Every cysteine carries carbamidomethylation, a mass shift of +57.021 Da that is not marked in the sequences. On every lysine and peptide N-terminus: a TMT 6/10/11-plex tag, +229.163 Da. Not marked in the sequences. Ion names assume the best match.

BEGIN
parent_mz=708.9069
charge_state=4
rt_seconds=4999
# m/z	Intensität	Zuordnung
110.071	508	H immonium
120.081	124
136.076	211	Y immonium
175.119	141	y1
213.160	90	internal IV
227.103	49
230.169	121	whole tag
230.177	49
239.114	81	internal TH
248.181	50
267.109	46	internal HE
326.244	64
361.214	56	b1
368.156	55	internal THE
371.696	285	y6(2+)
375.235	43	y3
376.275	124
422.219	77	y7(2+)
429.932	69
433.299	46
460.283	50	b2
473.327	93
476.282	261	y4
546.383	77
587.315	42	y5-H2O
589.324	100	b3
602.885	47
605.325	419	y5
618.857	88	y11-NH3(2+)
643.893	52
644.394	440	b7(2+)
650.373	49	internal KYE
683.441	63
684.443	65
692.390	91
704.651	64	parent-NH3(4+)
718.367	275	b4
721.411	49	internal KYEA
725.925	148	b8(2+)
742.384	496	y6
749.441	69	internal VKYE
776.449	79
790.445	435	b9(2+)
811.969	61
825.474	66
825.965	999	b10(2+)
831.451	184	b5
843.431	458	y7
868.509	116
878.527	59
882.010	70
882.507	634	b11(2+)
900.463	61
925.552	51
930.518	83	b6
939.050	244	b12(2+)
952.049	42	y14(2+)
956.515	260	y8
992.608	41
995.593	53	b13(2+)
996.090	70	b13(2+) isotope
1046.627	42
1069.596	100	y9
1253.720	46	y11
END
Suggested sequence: MVEEIVKYEALLLTHETSIR, secure
PTMs: only the fixed ones
Mass error: +4.0 ppm
Matched intensity: 82%
Bonds covered: 18 of 19
Species: Mus musculus
Residues whose order the peaks leave open: S18-I19

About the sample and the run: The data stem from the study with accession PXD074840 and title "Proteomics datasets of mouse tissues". This one is from Mus musculus. The digesting enzyme was trypsin. Mass spectrometer Orbitrap Exploris 240, fragmentation HCD.